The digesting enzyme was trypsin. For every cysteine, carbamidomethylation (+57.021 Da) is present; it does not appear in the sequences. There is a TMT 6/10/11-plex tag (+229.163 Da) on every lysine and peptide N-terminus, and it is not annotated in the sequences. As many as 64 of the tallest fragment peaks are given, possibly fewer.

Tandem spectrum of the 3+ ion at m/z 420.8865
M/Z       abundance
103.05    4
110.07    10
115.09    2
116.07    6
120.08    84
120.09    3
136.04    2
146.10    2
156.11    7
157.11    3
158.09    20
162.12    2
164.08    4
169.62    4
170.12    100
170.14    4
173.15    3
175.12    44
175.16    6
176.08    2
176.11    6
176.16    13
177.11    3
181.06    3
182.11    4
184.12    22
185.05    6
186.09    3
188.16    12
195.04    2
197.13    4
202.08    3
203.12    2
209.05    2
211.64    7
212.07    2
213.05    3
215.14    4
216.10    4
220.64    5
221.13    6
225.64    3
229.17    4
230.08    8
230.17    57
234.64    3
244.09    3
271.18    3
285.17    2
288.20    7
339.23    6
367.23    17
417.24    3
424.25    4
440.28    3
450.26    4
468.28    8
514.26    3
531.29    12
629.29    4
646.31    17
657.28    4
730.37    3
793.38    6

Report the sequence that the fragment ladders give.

The precursor at m/z 420.8865, charge 3+, has a neutral mass of 1259.638 Da.

In the y series, reading runs from the C-terminus and begins at water plus a proton (19.018):
y1 175.12: +156.10 = R
y2 288.20: +113.08 = L/I
y3 417.24: +129.04 = E
y4 531.29: +114.05 = N
y5 646.31: +115.02 = D
y6 793.38: +147.07 = F
Subtract the last y ion from the whole peptide (MH+): 467.26 = tentatively H + T, after taking off the terminal +229.16, order unknown

b ladder as read from the N-terminus, with a proton (1.007) as the base:
b1 367.23: +366.22 = H with the terminal +229.16
b2 468.28: +101.05 = T
b4 730.37: +262.09 = tentatively D + F, or M + M, order unknown

Result: HTFDNELR, 1259.646 Da (calculated). The mass differences alone cannot distinguish L from I.

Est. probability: 99%
Identified fragments: immonium H 110.07 | immonium F 120.08 | y1-H2O 157.11 | y1-NH3 158.09 | y1 175.12 | b1 2+ 184.12 | internal DN-CO 202.08 | internal NE-CO 216.10 | b2-H2O 2+ 225.64 | internal DN 230.08 | cleaved tag 230.17 | b2 2+ 234.64 | internal NE 244.09 | y2-NH3 271.18 | y2 288.20 | a1 339.23 | b1 367.23 | y3 417.24 | a2 440.28 | b2-H2O 450.26 | b2 468.28 | y4-NH3 514.26 | y4 531.29 | y5-NH3 629.29 | y5 646.31 | b4 730.37 | y6 793.38